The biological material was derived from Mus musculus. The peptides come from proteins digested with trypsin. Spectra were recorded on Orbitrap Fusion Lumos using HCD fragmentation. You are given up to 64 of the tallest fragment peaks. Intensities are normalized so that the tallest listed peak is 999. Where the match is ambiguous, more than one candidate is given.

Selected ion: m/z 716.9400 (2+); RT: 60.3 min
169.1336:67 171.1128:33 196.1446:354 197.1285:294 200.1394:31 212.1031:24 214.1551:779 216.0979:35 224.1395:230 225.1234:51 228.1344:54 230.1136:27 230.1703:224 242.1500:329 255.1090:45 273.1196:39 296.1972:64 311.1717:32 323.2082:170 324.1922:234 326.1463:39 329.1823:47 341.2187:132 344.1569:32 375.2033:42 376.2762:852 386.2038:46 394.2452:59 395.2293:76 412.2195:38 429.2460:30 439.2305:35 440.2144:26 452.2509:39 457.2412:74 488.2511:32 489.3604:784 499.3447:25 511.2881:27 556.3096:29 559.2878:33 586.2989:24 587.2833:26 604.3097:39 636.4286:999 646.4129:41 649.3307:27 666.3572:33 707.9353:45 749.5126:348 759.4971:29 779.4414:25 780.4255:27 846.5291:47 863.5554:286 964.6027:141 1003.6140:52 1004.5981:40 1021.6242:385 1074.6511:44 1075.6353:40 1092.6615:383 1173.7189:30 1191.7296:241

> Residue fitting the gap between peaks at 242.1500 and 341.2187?
Observed difference: 99.0687. Matching residue: valine (V). Residue mass: 99.0684.

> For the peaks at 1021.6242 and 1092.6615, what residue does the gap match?
Difference 71.0373, in line with alanine (A) (residue mass 71.0371).

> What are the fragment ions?
636.4286,y3
376.2762,y1
489.3604,y2
214.1551,a2
1021.6242,y7
1092.6615,y8
749.5126,y4
242.1500,b2
863.5554,y5
1191.7296,y9
324.1922,b3-NH3
224.1395,b2-H2O
230.1703,tag ion
323.2082,b3-H2O
964.6027,y6
341.2187,b3
395.2293,b4-NH3
394.2452,b4-H2O
228.1344,NL internal
1003.6140,y7-H2O
225.1234,b2-NH3
846.5291,y5-NH3
329.1823,TNL internal
386.2038,GTNL internal
707.9353,parent-H2O++
255.1090,GTN-H2O internal
1074.6511,y8-H2O
375.2033,NLF internal
1075.6353,y8-NH3
1004.5981,y7-NH3
452.2509,b5-NH3
273.1196,GTN internal
216.0979,TN internal
171.1128,VA internal
666.3572,b7-H2O
344.1569,AGTN internal
311.1717,TNL-H2O internal
200.1394,NL-CO internal
1173.7189,y9-H2O
780.4255,b8-NH3
230.1136,AGT internal
779.4414,b8-H2O
212.1031,AGT-H2O internal

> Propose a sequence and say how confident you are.
QIVAGTNLFIK(tmt)
Probability correct: 99%
Also possible: n/a

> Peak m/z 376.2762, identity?
The peak at m/z 376.2762 belongs to y1, i.e. the last residue (K), charge 1+.